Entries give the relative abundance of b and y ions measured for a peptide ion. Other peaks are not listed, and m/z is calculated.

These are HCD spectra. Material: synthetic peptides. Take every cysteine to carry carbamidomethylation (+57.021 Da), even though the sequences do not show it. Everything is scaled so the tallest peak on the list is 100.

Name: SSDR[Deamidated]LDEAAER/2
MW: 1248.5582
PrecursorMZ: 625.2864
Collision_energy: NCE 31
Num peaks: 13
175.071 12 b2+
175.119 10 y1+
290.098 11 b3+
304.162 7 y2+
375.199 14 y3+
446.236 23 y4+
447.183 5 b4+
560.267 2 b5+
575.278 33 y5+
690.305 100 y6+
803.389 84 y7+
960.474 2 y8+
1075.501 2 y9+

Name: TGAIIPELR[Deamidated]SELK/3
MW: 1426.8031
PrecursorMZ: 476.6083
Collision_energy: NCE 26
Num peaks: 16
147.113 8 y1+
159.076 10 b2+
230.114 22 b3+
260.197 17 y2+
343.198 40 b4+
373.724 5 y6++
456.282 32 b5+
476.271 100 y4+
486.772 27 y8++
543.314 3 y9++
553.334 6 b6+
633.357 12 y5+
682.377 16 b7+
746.441 13 y6+
875.483 4 y7+
972.536 11 y8+

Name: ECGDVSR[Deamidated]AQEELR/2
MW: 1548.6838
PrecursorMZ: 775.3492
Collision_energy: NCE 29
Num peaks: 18
175.119 13 y1+
288.203 18 y2+
290.081 21 b2+
347.102 2 b3+
417.246 15 y3+
462.129 14 b4+
544.788 2 y9++
546.288 26 y4+
561.197 11 b5+
648.229 2 b6+
674.347 36 y5+
710.828 1 y12++
745.384 100 y6+
902.469 22 y7+
989.501 73 y8+
1088.569 14 y9+
1203.596 5 y10+
1260.618 18 y11+

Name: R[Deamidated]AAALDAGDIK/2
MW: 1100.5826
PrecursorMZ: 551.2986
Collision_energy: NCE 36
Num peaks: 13
147.113 30 y1+
229.130 11 b2+
260.197 55 y2+
300.161 18 b6++
366.200 4 y7++
375.224 11 y3+
432.245 22 y4+
503.282 72 y5+
618.309 100 y6+
731.393 90 y7+
802.430 76 y8+
873.468 59 y9+
944.505 15 y10+